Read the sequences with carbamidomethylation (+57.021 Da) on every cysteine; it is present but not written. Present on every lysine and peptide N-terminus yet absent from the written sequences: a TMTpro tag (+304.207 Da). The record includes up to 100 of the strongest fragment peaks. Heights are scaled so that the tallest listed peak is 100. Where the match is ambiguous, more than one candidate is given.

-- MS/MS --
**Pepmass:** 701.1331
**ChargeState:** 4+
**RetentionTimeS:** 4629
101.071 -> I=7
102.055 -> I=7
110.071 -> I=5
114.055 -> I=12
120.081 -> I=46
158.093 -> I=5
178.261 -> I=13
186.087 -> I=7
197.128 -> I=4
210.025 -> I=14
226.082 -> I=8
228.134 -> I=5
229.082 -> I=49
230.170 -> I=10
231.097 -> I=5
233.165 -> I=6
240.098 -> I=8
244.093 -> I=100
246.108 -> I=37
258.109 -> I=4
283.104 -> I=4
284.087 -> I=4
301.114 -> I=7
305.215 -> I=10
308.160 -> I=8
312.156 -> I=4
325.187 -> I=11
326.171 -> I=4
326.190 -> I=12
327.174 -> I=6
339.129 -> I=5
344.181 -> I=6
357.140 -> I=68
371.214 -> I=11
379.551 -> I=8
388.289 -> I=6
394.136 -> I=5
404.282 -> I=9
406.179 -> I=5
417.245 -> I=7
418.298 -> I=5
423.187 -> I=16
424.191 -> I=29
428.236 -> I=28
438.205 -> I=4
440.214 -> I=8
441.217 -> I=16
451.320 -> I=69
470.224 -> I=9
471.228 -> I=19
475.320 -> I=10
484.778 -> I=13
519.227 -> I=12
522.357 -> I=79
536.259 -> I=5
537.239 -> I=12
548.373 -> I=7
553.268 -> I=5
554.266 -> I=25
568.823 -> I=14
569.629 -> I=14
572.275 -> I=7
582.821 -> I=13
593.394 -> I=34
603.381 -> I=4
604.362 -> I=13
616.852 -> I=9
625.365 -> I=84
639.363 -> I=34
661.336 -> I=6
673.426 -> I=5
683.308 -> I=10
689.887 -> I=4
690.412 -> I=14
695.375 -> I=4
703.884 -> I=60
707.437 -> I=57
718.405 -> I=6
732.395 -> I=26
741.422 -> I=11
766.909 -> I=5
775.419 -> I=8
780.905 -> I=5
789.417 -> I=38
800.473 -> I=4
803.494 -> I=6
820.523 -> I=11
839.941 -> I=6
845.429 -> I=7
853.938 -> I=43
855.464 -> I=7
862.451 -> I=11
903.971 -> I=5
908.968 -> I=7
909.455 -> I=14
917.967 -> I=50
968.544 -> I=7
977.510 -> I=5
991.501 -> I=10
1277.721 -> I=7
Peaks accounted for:
ion	m/z
y1	451.320
y2	522.357
y3	593.394
y4	707.437
y5	820.523
b1	418.298
b2	475.320
b3	604.362
b4	741.422
b4(2+)	371.214
b5	855.464
b5(2+)	428.236
b6	968.544
b6(2+)	484.778
b8(2+)	582.821
b9	1277.721
b9(2+)	639.363
b10(2+)	703.884
b11(2+)	732.395
b12(2+)	789.417
b13(2+)	853.938
b14(2+)	917.967
b15(2+)	991.501
y4-NH3	690.412
y5-NH3	803.494
b10-NH3(2+)	695.375
b12-NH3(2+)	780.905
b13-NH3(2+)	845.429
b14-H2O(2+)	908.968
b14-NH3(2+)	909.455
internal NA-CO	158.093
internal NA	186.087
internal NE-H2O	226.082
internal NI	228.134
internal EQ-H2O	240.098
internal NE	244.093
internal EQ	258.109
internal EGN-H2O	283.104
internal EGN	301.114
imm. Q	101.071
imm. E	102.055
imm. H	110.071
imm. F	120.081
tag ion	305.215
Interpretation: LGEHNID[Dehydrated]VLEGNEQFINAAK
Certainty: 0.90
Modified residues: dehydration on D7
Bonds covered: 18 of 19
Neutral mass: 2800.503 Da
Stretches of unproven order: D7-V8

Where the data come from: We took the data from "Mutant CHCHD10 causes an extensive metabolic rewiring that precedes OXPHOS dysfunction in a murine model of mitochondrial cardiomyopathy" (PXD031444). The sample is from Mus musculus. Sample conditions: material: heart. Protein cleavage by trypsin. MS instrument: Orbitrap Fusion Lumos | fragmentation: HCD.